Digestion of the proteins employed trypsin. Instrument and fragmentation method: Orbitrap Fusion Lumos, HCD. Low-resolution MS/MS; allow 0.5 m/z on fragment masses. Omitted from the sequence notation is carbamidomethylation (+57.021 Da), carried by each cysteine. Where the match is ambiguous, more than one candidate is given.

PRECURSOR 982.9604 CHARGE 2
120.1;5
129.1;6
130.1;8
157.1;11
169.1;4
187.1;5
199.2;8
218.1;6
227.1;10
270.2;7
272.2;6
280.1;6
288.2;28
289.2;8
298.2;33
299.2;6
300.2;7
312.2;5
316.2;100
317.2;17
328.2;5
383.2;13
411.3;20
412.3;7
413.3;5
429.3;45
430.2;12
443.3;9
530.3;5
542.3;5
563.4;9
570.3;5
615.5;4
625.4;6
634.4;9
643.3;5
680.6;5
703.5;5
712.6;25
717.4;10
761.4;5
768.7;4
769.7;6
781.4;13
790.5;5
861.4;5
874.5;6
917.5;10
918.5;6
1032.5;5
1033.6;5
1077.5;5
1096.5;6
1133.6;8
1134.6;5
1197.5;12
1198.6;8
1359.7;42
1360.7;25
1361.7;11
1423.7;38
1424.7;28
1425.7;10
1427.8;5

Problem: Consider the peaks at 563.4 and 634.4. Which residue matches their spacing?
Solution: A difference of 71.0 is observed; it matches alanine (A), residue mass 71.0.

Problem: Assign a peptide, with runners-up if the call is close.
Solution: EWILPETDSIM(ox)ASEEAK
Estimated confidence: 0.99

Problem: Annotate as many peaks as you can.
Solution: 129.1 = y1-H2O; 130.1 = y1-NH3; 218.1 = y2; 288.2 = a2; 298.2 = b2-H2O; 316.2 = b2; 411.3 = b3-H2O; 412.3 = b3-H2O M+1; 429.3 = b3; 430.2 = b3 M+1; 542.3 = b4; 563.4 = y5; 634.4 = y6; 712.6 = y13++; 781.4 = y7; 1096.5 = y10; 1197.5 = y11; 1198.6 = y11 M+1; 1423.7 = y13; 1424.7 = y13 M+1

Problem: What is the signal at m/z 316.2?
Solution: The ion b2 accounts for m/z 316.2: the first 2 residues (EW), charge 1+.

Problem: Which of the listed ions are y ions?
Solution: y2, y5, y6, y7, y10, y11 and y13.

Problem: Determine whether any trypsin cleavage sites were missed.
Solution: There are none.